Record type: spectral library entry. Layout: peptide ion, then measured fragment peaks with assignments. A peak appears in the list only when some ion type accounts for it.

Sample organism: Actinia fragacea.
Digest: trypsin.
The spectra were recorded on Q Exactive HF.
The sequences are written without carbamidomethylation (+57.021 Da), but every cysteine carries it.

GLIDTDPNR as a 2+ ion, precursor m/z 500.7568
• 830.397/0.268 (y7)
• 717.313/0.709 (y6)
• 699.300/0.079 (y6-H2O)
• 602.287/0.341 (y5)
• 386.213/1.000 (y3)
• 369.185/0.061 (y3-NH3)
• 284.195/0.035 (b3)
• 229.118/0.151 (int(ID))
• 217.081/0.030 (int(DT))
• 201.123/0.119 (int(ID-CO))
• 175.119/0.157 (y1)
• 171.112/0.241 (b2)
• 143.118/0.495 (a2)
Confidence: almost certain, 99%